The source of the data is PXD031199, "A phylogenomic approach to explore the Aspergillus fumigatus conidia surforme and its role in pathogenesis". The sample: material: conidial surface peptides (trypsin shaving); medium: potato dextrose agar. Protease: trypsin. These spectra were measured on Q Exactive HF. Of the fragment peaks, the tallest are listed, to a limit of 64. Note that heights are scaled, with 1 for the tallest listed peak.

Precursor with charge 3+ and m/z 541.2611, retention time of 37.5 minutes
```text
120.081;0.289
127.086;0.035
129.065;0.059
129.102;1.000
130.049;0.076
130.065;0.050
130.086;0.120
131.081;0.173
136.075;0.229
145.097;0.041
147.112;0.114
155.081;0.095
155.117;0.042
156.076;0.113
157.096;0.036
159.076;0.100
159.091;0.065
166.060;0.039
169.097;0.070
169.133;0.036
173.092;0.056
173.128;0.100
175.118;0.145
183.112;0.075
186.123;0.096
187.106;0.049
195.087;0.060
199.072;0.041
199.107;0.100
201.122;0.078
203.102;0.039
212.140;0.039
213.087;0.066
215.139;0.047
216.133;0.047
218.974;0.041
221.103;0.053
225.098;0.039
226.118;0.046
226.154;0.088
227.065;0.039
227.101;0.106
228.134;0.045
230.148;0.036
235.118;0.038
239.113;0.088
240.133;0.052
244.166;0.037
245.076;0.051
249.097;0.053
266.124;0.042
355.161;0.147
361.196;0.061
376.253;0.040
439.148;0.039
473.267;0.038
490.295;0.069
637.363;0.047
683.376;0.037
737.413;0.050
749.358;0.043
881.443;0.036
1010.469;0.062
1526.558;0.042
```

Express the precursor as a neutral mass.
Mass (neutral) 1620.761 Da, computed as (m/z − 1.00728) × 3.

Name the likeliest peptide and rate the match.
SAPEQVEDEFNTKK
Confidence in the match: almost certain, 99%
Other contenders: none close

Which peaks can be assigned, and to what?
imm(F) = 120.08 | y1-H2O = 129.10 | y1-NH3 = 130.09 | a2 = 131.08 | y1 = 147.11 | b2 = 159.08 | a3 = 228.13 | int. PEQ = 355.16 | y3 = 376.25 | y4-NH3 = 473.27 | y4 = 490.30 | y5 = 637.36 | y7 = 881.44 | y8 = 1010.47

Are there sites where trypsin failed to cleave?
1 missed: after K13.

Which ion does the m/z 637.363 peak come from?
The ion observed at m/z 637.363 is y5. It represents the last 5 residues (FNTKK), charge 1+.

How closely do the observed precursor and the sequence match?
Taking 541.2617 as the calculated m/z, the error equals -1.0 ppm.

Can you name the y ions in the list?
y1, y3, y4, y5, y7 and y8.